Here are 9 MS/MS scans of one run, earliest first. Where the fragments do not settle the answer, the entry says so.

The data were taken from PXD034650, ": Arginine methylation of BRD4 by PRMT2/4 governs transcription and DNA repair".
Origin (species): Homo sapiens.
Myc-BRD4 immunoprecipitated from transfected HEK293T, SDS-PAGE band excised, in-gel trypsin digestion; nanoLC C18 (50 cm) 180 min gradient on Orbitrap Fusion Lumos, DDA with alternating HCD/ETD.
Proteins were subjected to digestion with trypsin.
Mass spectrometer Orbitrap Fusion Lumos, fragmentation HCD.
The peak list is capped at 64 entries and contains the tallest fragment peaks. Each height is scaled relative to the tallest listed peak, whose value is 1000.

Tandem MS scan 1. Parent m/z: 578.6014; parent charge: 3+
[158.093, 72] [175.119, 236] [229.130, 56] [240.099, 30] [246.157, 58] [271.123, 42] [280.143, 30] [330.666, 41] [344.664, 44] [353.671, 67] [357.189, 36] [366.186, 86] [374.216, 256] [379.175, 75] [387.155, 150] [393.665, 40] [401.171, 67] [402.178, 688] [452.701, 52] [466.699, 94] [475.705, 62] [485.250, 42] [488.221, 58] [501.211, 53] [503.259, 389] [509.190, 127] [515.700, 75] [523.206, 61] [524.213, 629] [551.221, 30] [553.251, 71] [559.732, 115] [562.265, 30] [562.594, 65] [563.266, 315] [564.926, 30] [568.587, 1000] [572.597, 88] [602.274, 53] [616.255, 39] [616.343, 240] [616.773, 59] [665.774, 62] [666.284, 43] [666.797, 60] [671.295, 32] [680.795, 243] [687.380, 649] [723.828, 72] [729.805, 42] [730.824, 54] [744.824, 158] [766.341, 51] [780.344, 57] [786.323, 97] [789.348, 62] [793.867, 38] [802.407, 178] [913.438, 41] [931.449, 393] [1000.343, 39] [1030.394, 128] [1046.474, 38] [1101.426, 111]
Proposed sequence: MRS(fo)REDEDALEQAR
Match confidence: very likely
Formula: C67H112N24O28S | Precursor error: +1.4 ppm | Intensity explained: 64% | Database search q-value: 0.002 | Residues whose order the peaks leave open: M1-R2, S3-R4
Peaks accounted for:
y(1)	175.119
y(2)	246.157
y(3)	374.216
y(4)	503.259
y(5)	616.343
y(6)	687.380
y(7)	802.407
y(8)	931.449
y(9)	1046.474
y(12)^2+	723.828
b(4)^2+	280.143
b(5)^2+	344.664
b(6)^2+	402.178
b(7)^2+	466.699
b(8)^2+	524.213
b(9)^2+	559.732
b(11)^2+	680.795
b(12)^2+	744.824
b(13)^2+	780.344
y(1)-NH3	158.093
y(2)-NH3	229.130
y(3)-NH3	357.189
y(4)-H2O	485.250
y(8)-H2O	913.438
b(2)-NH3	271.123
b(5)-NH3	671.295
b(6)-NH3	786.323
b(6)-NH3^2+	393.665
b(8)-NH3	1030.394
b(8)-NH3^2+	515.700
b(9)-NH3	1101.426
b(9)-NH3^2+	551.221
precursor-H2O^3+	572.597

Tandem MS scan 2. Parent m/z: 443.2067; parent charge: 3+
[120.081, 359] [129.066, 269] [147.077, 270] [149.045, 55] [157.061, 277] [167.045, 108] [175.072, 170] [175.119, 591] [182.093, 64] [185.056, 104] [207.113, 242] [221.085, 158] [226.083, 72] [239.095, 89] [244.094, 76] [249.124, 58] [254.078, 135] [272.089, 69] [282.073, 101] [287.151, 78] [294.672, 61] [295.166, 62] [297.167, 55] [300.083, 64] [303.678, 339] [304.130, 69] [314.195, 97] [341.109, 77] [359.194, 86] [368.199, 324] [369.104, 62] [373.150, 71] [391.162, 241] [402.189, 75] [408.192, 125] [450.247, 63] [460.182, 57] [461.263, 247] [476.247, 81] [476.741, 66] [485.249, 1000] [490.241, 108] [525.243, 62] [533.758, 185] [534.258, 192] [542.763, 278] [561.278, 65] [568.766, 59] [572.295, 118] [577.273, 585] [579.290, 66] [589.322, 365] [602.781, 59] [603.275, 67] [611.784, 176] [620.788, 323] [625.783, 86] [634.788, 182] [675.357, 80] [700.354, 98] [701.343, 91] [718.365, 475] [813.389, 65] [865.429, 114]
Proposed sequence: SSS(-h2o)DSFEQFRR
Match confidence: likely
Close rivals: SSSD(-h2o)SFEQFRR (long shot)
Peaks accounted for under the best match:
y(1)	175.119
y(4)^2+	303.678
y(5)^2+	368.199
y(7)^2+	485.249
y(8)^2+	542.763
y(9)^2+	577.273
y(10)^2+	620.788
b(2)	175.072
b(3)	244.094
y(2)-NH3	314.195
y(3)-NH3	461.263
y(4)-NH3	589.322
y(4)-NH3^2+	295.166
y(5)-NH3	718.365
y(5)-H2O^2+	359.194
y(6)-NH3	865.429
y(7)-H2O^2+	476.247
y(7)-NH3^2+	476.741
y(8)-H2O^2+	533.758
y(9)-NH3^2+	568.766
y(10)-H2O^2+	611.784
b(2)-H2O	157.061
b(3)-H2O	226.083
b(4)-H2O	341.109
a(2)	147.077
internal S(-h2o)D-H2O	167.045
internal S(-h2o)D	185.056
internal SS(-h2o)D-H2O	254.078
internal SS(-h2o)D	272.089
internal EQFR	561.278
immonium F	120.081
y(8)-H2O^2+ iso1	534.258

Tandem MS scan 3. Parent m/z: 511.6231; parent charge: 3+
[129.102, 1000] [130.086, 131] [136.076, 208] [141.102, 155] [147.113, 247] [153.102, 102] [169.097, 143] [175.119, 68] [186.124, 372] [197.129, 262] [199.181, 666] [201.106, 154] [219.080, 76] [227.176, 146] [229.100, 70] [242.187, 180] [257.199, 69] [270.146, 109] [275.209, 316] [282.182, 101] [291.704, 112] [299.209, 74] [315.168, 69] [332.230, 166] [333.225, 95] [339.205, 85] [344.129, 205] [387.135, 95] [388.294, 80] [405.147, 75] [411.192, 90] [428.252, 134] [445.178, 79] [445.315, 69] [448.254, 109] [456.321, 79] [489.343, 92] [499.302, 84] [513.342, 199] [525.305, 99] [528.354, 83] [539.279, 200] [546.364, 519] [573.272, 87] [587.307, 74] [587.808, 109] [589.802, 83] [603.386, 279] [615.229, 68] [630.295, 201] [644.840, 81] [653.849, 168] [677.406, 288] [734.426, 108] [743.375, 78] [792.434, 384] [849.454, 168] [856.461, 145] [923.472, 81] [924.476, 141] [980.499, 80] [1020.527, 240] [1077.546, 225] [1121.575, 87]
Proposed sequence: IIKTPMD(cam)MGTIKK
Match confidence: toss-up
Close rivals: IIKTPM(cam)DMGTIKK (long shot)
Peaks accounted for under the best match:
y(1)	147.113
y(2)	275.209
y(3)	388.294
y(4)	489.343
y(5)	546.364
y(6)	677.406
y(6)^2+	339.205
y(7)	849.454
y(8)	980.499
y(9)	1077.546
y(9)^2+	539.279
y(10)^2+	589.802
y(11)^2+	653.849
b(2)	227.176
b(4)	456.321
b(7)	856.461
y(1)-H2O	129.102
y(1)-NH3	130.086
y(2)-H2O	257.199
y(5)-H2O	528.354
y(11)-H2O^2+	644.840
a(2)	199.181

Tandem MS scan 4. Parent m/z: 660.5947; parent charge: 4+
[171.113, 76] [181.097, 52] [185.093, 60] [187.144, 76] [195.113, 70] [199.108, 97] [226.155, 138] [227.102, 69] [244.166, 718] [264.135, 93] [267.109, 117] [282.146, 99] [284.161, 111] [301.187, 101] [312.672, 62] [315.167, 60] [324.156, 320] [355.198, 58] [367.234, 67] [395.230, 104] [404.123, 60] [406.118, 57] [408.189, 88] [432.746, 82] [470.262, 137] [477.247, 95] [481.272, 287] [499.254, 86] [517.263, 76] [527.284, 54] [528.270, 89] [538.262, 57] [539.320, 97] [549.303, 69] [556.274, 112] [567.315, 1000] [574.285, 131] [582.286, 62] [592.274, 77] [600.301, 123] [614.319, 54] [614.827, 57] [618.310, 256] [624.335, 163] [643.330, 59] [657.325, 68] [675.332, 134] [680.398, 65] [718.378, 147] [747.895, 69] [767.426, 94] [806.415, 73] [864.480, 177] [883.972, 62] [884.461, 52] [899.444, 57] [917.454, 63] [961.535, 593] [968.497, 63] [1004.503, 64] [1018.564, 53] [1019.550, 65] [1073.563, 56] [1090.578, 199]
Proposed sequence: KADTTTPTTIDPIH(cam)EPPSLPPEPK
Match confidence: long shot
Close rivals: KADTTTPTTID(cam)PIHEPPSLPPEPK (long shot)
Peaks accounted for under the best match:
y(2)	244.166
y(4)	470.262
y(5)	567.315
y(5)^2+	284.161
y(6)	680.398
y(7)	767.426
y(8)	864.480
y(8)^2+	432.746
y(9)	961.535
y(9)^2+	481.272
y(10)	1090.578
y(13)^2+	747.895
b(3)	315.167
b(5)	517.263
b(6)	618.310
b(9)	917.454
y(2)-H2O	226.155
y(3)-H2O	355.198
y(5)-H2O	549.303
b(5)-H2O	499.254
b(6)-H2O	600.301
b(9)-H2O	899.444
internal TP-CO	171.113
internal TP-H2O	181.097
internal PS	185.093
internal PP	195.113
internal TP	199.108
internal EP	227.102
internal PPS-H2O	264.135
internal PPS	282.146
internal EPP	324.156
internal PPSL	395.230
internal PTTID	528.270

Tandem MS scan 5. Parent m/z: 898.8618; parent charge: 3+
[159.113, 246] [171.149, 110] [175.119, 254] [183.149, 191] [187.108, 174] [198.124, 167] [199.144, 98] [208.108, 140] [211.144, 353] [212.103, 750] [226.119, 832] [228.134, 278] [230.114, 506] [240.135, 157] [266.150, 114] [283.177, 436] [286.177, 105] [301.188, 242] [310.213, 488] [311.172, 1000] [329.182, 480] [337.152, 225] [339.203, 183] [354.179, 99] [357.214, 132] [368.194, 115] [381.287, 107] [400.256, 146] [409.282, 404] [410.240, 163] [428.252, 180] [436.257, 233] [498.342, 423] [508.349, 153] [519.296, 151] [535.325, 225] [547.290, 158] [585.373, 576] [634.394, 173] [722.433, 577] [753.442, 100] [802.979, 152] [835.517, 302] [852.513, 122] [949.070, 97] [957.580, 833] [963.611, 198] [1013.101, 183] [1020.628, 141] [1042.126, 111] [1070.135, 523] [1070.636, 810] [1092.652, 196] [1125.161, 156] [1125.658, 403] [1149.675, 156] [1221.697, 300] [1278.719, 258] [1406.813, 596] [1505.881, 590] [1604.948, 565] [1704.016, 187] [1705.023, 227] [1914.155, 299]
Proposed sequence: AASVVQPQPLVVVK(cam)EEKIHSPIIR
Match confidence: long shot
Close rivals: AASVVQPQPLVVVKEE(cam)KIHSPIIR (long shot); AASVVQPQPLVVVKE(cam)EKIHSPIIR (long shot); AASVVQPQPLVVVKEEK(cam)IHSPIIR (long shot)
Peaks accounted for under the best match:
y(1)	175.119
y(4)	498.342
y(5)	585.373
y(6)	722.433
y(7)	835.517
y(8)	963.611
y(9)	1092.652
y(10)	1221.697
y(11)	1406.813
y(12)	1505.881
y(12)^2+	753.442
y(13)	1604.948
y(13)^2+	802.979
y(14)	1704.016
y(14)^2+	852.513
y(16)	1914.155
y(16)^2+	957.580
y(18)^2+	1070.135
b(3)	230.114
b(4)	329.182
b(5)	428.252
y(16)-NH3^2+	949.070
y(17)-NH3^2+	1013.101
y(19)-H2O^2+	1125.161
y(19)-NH3^2+	1125.658
b(3)-H2O	212.103
b(4)-H2O	311.172
b(5)-H2O	410.240
a(4)	301.188
a(5)	400.256
internal SV-CO	159.113
internal VV-CO	171.149
internal PL-CO	183.149
internal SV	187.108
internal QP-CO	198.124
internal VV	199.144
internal PL	211.144
internal QP	226.119
internal VQ	228.134
internal SVV	286.177
internal PLV	310.213
internal QPL	339.203
internal QPQ	354.179
internal ASVV	357.214
internal PLVV	409.282
internal PQPL	436.257
internal PLVVV	508.349
internal PQPLV	535.325
internal PQPLVV	634.394
y(18)^2+ iso1	1070.636
y(14) iso1	1705.023

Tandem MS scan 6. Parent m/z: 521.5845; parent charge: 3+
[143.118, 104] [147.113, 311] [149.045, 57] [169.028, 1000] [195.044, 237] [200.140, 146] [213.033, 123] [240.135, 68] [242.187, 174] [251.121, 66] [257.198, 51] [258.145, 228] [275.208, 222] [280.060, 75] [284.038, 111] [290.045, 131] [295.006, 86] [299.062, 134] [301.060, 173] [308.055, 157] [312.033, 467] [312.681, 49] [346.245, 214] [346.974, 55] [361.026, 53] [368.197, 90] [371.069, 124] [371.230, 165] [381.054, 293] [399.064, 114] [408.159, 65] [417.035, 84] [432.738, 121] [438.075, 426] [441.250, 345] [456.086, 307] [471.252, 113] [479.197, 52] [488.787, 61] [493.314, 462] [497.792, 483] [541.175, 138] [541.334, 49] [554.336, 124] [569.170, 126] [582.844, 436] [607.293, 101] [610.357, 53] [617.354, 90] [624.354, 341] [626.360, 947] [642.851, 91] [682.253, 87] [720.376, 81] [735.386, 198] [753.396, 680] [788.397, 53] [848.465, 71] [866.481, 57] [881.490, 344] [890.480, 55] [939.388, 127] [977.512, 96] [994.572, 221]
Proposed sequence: C(triox)C(cam)SGILKEMFAKK
Match confidence: very likely
Formula: C65H111N17O21S3 | Precursor error: +0.9 ppm | Intensity explained: 74% | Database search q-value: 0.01 | Residues whose order the peaks leave open: none
Peaks accounted for:
y(1)	147.113
y(2)	275.208
y(3)	346.245
y(4)	493.314
y(5)	624.354
y(5)^2+	312.681
y(6)	753.396
y(7)	881.490
y(7)^2+	441.250
y(8)	994.572
y(8)^2+	497.792
y(9)^2+	554.336
y(10)^2+	582.844
y(11)^2+	626.360
y(12)^3+	471.252
b(2)	312.033
b(3)	399.064
b(4)	456.086
b(5)	569.170
b(6)	682.253
b(8)	939.388
y(2)-H2O	257.198
y(6)-H2O	735.386
y(6)-H2O^2+	368.197
y(7)-NH3^2+	432.738
y(8)-H2O^2+	488.787
y(11)-H2O^2+	617.354
b(3)-H2O	381.054
b(4)-H2O	438.075
a(2)	284.038
a(3)	371.069
a(5)	541.175
internal AK	200.140
internal KE-H2O	240.135
internal LK	242.187
internal KE	258.145
internal LKE	371.230
internal EMF	408.159
internal EMFA	479.197

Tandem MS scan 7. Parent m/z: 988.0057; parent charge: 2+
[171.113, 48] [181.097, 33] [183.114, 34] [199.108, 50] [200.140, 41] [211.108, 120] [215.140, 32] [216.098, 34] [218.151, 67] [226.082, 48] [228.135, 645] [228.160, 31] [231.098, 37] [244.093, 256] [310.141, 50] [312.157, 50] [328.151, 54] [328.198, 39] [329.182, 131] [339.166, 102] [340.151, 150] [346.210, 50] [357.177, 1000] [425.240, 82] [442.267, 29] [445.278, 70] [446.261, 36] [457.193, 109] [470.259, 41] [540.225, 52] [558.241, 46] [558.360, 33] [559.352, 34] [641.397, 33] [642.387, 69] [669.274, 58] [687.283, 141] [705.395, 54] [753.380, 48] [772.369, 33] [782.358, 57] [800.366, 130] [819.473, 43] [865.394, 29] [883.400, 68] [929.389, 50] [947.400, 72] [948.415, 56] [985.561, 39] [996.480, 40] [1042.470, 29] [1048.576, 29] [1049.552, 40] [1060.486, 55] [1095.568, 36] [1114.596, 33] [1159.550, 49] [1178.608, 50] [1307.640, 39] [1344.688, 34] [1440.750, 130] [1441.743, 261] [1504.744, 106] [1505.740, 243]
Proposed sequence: not identified

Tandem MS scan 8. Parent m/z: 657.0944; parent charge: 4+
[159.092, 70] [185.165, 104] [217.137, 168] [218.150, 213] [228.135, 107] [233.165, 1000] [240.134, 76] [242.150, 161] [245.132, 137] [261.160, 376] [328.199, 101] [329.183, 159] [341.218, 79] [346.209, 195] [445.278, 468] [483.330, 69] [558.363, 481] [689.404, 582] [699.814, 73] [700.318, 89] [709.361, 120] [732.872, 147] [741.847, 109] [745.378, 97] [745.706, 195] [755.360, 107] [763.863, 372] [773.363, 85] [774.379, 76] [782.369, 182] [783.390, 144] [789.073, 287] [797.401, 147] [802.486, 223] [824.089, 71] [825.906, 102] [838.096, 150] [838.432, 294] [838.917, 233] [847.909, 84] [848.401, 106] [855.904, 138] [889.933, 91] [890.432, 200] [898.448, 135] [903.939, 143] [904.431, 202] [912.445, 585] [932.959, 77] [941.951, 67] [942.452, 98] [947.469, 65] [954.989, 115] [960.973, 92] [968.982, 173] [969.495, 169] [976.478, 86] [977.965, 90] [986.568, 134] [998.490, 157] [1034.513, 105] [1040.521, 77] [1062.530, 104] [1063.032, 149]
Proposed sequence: LFLQKINELPTEETEIMIVQAK plus a calcium ion in place of two protons (+37.947 Da), site not determined
Match confidence: very likely
Peaks accounted for:
y(2)	218.150
y(3)	346.209
y(4)	445.278
y(5)	558.363
y(6)	689.404
y(7)	802.486
y(13)^2+	763.863
y(16)^2+	941.951
y(17)^2+	998.490
y(18)^2+	1062.530
y(20)^3+	789.073
y(21)^3+	838.096
b(2)	261.160
b(8)	986.568
b(12)^2+	732.872
b(13)^2+	797.401
b(15)^2+	912.445
b(16)^2+	968.982
b(17)^2+	1034.513
y(3)-H2O	328.199
y(3)-NH3	329.183
b(14)-H2O^2+	838.917
b(15)-NH3^2+	903.939
a(2)	233.165
internal IM-CO	217.137
internal IN	228.135
internal LQ	242.150
internal IM	245.132
internal IVQ	341.218
internal LQKI	483.330
y(21)^3+ iso1	838.432
y(16)^2+ iso1	942.452
y(18)^2+ iso1	1063.032

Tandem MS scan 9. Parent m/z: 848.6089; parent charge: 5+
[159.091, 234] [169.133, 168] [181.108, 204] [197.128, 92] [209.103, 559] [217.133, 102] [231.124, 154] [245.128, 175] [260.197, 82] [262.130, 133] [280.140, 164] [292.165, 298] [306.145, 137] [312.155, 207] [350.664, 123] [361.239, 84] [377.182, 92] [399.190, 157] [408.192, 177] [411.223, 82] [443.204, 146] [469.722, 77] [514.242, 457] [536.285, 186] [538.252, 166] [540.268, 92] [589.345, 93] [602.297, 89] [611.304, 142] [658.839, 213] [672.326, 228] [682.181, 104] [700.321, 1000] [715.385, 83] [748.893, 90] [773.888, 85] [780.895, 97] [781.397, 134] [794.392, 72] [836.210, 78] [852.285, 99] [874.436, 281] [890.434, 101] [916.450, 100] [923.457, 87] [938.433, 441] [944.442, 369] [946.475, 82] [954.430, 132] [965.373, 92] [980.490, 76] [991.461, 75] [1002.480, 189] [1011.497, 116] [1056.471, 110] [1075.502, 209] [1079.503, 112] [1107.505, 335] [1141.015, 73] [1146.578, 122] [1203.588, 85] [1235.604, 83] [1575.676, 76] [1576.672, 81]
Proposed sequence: HAAYAWPFYKPVDVEALGLHDYC(triox)DIIKHPM(ox)DMSTIK
Match confidence: toss-up
Close rivals: HAAYAWPFYKPVDVEALGLHDYC(triox)DIIKHPMDM(ox)STIK (toss-up)
Peaks accounted for under the best match:
y(2)	260.197
y(8)	938.433
y(8)^2+	469.722
y(9)	1075.502
y(9)^2+	538.252
y(10)	1203.588
y(10)^2+	602.297
y(11)^2+	658.839
y(12)^2+	715.385
y(19)^2+	1141.015
b(2)	209.103
b(3)	280.140
b(4)	443.204
b(5)	514.242
b(6)	700.321
b(6)^2+	350.664
b(7)^2+	399.190
b(8)	944.442
b(9)	1107.505
b(10)	1235.604
b(16)^2+	923.457
b(21)^3+	794.392
y(8)-CH4SO	874.436
y(9)-CH4SO	1011.497
b(3)-H2O	262.130
a(2)	181.108
a(6)	672.326
a(8)	916.450
internal PV-CO	169.133
internal PV	197.128
internal PF-CO	217.133
internal PF	245.128
internal YK	292.165
internal AAY	306.145
internal PVD	312.155
internal AAYA	377.182
internal PFY	408.192
internal PVDV	411.223
internal PFYK	536.285
internal PVDVE	540.268
internal PVDVEA	611.304
immonium W	159.091